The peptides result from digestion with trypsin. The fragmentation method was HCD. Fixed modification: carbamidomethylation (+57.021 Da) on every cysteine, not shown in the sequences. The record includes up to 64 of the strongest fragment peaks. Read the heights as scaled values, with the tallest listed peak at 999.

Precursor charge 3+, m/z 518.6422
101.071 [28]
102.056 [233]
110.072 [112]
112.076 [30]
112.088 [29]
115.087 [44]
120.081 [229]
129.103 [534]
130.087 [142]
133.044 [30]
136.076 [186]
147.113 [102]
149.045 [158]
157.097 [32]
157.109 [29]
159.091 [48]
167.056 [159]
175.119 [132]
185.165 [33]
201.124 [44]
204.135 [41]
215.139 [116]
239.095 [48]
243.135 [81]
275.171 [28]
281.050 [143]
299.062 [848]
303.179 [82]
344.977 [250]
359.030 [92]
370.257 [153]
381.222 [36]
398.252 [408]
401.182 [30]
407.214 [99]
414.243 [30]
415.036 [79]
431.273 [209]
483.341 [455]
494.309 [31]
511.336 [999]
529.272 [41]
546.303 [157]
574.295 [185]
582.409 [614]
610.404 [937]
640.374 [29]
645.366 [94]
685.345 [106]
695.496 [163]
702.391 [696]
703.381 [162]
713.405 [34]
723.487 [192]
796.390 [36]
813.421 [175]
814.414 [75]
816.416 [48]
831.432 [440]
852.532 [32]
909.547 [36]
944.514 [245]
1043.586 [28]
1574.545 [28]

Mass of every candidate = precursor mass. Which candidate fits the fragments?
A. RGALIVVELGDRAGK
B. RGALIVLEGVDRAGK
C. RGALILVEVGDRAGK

B, that is, RGALIVLEGVDRAGK. Matched b and y ions by option: 11 for A, 17 for B and 13 for C.

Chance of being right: 99%
Peak assignments: 102.06 is E immonium | 112.09 is R-NH3 immonium | 129.10 is y(1)-H2O | 130.09 is y(1)-NH3 | 147.11 is y(1) | 157.10 is int GV | 204.14 is y(2) | 215.14 is int LE-CO | 243.14 is int LE | 275.17 is y(3) | 370.26 is a(4) | 381.22 is b(4)-NH3 | 398.25 is b(4) | 407.21 is y(8)-H2O^2 | 414.24 is y(4)-NH3 | 431.27 is y(4) | 483.34 is a(5) | 494.31 is b(5)-NH3 | 511.34 is b(5) | 529.27 is y(5)-NH3 | 546.30 is y(5) | 582.41 is a(6) | 610.40 is b(6) | 640.37 is b(12)^2 | 645.37 is y(6) | 695.50 is a(7) | 702.39 is y(7) | 723.49 is b(7) | 813.42 is y(8)-H2O | 814.41 is y(8)-NH3 | 831.43 is y(8) | 852.53 is b(8) | 909.55 is b(9) | 944.51 is y(9) | 1043.59 is y(10)